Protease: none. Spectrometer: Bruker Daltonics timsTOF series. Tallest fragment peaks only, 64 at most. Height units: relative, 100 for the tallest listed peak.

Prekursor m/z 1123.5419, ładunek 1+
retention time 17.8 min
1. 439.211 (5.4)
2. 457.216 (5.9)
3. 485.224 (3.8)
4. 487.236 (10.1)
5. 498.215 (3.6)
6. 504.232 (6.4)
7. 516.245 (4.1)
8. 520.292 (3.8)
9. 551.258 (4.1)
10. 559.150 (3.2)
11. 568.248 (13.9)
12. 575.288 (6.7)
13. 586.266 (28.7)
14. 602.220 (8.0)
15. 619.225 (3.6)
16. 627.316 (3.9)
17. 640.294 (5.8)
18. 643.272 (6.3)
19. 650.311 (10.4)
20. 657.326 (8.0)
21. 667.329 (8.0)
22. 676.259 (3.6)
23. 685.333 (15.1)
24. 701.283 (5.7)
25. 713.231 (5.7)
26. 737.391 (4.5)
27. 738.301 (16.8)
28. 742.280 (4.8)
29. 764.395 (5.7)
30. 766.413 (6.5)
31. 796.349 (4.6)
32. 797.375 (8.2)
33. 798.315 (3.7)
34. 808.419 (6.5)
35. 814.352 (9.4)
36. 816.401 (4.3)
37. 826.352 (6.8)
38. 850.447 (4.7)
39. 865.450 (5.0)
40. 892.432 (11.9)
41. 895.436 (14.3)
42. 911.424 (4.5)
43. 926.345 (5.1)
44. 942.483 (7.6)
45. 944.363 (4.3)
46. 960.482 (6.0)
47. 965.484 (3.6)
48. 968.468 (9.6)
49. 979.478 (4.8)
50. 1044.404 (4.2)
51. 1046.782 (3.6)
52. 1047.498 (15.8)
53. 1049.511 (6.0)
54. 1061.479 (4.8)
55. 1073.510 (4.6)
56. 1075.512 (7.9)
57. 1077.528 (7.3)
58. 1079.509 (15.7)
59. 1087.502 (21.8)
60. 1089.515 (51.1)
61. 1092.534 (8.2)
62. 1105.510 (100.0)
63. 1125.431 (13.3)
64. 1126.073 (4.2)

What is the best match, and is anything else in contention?
#1 EVVEEVEKY (strong)

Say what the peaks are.
m/z 439.211: y3
m/z 457.216: b4
m/z 520.292: y4-18
m/z 568.248: b5-18
m/z 586.266: b5
m/z 650.311: y5-17
m/z 667.329: y5
m/z 685.333: b6
m/z 796.349: y6
m/z 814.352: b7
m/z 895.436: y7
m/z 942.483: b8
m/z 1105.510: p-18